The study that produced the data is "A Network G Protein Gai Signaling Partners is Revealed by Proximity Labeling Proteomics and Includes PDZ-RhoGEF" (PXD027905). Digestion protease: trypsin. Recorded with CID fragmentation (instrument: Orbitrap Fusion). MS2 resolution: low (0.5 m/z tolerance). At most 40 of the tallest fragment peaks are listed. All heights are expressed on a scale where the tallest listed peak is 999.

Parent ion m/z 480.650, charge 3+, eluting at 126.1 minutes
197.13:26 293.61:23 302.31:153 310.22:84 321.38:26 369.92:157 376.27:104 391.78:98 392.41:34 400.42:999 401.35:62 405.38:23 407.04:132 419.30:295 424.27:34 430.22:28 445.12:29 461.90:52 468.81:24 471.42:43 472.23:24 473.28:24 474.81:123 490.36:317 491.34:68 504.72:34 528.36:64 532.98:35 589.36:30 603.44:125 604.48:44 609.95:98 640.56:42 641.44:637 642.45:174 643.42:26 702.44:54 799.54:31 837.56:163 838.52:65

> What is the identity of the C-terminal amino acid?
Lysine [K].

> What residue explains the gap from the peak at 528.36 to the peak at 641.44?
Observed 113.08, residue mass 113.08, matched to leucine or isoleucine (L/I).

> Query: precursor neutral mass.
Taking the proton mass 1.00728 off the m/z and then multiplying by 3 gives 1438.928 Da.

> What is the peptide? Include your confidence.
1) [+229.1629]-NLAIPVINK[+229.1629] (99%)

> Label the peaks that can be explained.
376.27 y1; 490.36 y2; 603.44 y3; 302.31 y3²⁺; 702.44 y4; 799.54 y5; 400.42 y5²⁺; 528.36 b3; 641.44 b4; 321.38 b4²⁺; 369.92 b5²⁺; 837.56 b6; 419.30 b6²⁺; 532.98 b8²⁺; 474.81 parent-H2O³⁺; 491.34 y2 M+1; 604.48 y3 M+1; 642.45 b4 M+1; 838.52 b6 M+1

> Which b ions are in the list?
b3, b4, b5, b6 and b8.

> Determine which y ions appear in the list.
y1, y2, y3, y4 and y5.

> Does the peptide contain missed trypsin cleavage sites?
No site was missed.

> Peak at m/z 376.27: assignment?
Peak m/z 376.27 -> y1: the last residue (K), charge 1+.